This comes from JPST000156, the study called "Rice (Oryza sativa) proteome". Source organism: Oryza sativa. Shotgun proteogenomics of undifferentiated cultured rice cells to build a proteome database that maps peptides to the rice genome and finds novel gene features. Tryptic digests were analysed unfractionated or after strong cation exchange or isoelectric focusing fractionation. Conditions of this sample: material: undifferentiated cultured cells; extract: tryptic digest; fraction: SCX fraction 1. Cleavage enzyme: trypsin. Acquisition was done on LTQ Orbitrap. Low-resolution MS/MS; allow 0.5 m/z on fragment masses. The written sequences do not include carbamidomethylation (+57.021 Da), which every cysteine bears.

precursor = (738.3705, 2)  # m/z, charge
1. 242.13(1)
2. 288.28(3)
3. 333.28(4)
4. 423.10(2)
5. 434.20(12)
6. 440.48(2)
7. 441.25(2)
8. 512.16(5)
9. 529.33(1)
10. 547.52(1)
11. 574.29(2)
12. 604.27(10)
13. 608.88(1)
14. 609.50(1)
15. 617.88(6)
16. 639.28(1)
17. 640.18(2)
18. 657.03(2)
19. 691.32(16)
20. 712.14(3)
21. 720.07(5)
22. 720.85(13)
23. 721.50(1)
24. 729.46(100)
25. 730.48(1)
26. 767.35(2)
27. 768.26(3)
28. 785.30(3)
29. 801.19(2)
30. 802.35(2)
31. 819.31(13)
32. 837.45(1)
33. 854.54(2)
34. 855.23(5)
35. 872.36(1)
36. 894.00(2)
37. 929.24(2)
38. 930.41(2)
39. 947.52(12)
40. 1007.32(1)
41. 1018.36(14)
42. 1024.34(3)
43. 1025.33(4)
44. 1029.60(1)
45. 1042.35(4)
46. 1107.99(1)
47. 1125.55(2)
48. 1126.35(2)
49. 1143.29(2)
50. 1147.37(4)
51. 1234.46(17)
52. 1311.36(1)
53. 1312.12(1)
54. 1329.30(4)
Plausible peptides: {"QISEAQQSGITGEK": "secure, 99%"}
Molecular formula: C60H102N18O25
Calculated monoisotopic mass: 1474.7264 Da
Matched intensity: 79%
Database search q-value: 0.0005
Protein: Replication protein A 32 kDa subunit A (RPA2A, Q6K9U2)
Residues: 44-57
Observed mass: 1474.726 Da
Order taken from the database: Q1-I2, G9-I10, G12-K14
Marked peaks: 333.28 = y3+; 434.20 = y4+; 604.27 = y6+; 691.32 = y7+; 819.31 = y8+; 947.52 = y9+; 1018.36 = y10+; 1147.37 = y11+; 1234.46 = y12+; 617.88 = y12++; 657.03 = b6+; 785.30 = b7+; 1042.35 = b10+; 801.19 = y8-H2O+; 930.41 = y9-NH3+; 512.16 = b5-NH3+; 640.18 = b6-NH3+; 767.35 = b7-H2O+; 768.26 = b7-NH3+; 855.23 = b8-NH3+; 1024.34 = b10-H2O+; 1025.33 = b10-NH3+; 1126.35 = b11-NH3+; 729.46 = prec-H2O++